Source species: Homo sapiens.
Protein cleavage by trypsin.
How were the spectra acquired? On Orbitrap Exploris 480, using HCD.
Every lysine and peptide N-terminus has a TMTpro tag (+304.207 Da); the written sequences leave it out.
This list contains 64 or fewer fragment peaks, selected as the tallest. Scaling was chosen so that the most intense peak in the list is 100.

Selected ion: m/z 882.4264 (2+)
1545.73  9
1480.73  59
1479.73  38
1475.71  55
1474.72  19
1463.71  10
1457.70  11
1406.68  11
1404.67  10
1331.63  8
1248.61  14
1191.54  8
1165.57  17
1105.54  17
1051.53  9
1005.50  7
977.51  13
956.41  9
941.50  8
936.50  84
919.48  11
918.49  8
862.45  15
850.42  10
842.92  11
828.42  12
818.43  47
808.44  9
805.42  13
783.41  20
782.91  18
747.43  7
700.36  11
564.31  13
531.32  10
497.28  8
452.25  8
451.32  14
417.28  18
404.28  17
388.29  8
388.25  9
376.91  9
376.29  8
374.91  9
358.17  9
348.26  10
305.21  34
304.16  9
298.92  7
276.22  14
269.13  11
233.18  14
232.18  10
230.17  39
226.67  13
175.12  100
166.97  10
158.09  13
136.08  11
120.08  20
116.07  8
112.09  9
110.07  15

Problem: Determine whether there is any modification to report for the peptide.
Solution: Yes: oxidation on M1 and oxidation on M2.

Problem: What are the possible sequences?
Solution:
- M[+15.9949]M[+15.9949]NDQLMFLER (high, 99%)

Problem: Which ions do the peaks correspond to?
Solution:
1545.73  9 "n/a"
1480.73  59 "n/a"
1479.73  38 "n/a"
1475.71  55 "n/a"
1474.72  19 "n/a"
1463.71  10 "n/a"
1457.70  11 "n/a"
1406.68  11 "n/a"
1404.67  10 "n/a"
1331.63  8 "n/a"
1248.61  14 "y10-CH4SO"
1191.54  8 "n/a"
1165.57  17 "y9"
1105.54  17 "n/a"
1051.53  9 "y8"
1005.50  7 "b6-CH4SO"
977.51  13 "n/a"
956.41  9 "b5"
941.50  8 "n/a"
936.50  84 "y7"
919.48  11 "y7-NH3"
918.49  8 "y7-H2O"
862.45  15 "n/a"
850.42  10 "precursor-CH4SO 2+"
842.92  11 "n/a"
828.42  12 "n/a"
818.43  47 "n/a"
808.44  9 "y6"
805.42  13 "n/a"
783.41  20 "n/a"
782.91  18 "n/a"
747.43  7 "n/a"
700.36  11 "n/a"
564.31  13 "y4"
531.32  10 "n/a"
497.28  8 "n/a"
452.25  8 "b1"
451.32  14 "n/a"
417.28  18 "n/a"
404.28  17 "n/a"
388.29  8 "n/a"
388.25  9 "n/a"
376.91  9 "n/a"
376.29  8 "n/a"
374.91  9 "n/a"
358.17  9 "n/a"
348.26  10 "n/a"
305.21  34 "whole tag"
304.16  9 "y2"
298.92  7 "n/a"
276.22  14 "n/a"
269.13  11 "n/a"
233.18  14 "n/a"
232.18  10 "n/a"
230.17  39 "n/a"
226.67  13 "n/a"
175.12  100 "y1"
166.97  10 "n/a"
158.09  13 "y1-NH3"
136.08  11 "n/a"
120.08  20 "immonium F"
116.07  8 "n/a"
112.09  9 "immonium R-NH3"
110.07  15 "n/a"

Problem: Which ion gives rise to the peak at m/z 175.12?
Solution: m/z 175.12: y1, the last residue (R), charge 1+.

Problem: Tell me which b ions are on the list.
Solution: b1 and b5.

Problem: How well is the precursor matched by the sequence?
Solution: That is an error of +0.3 ppm, since the calculated m/z is 882.4261.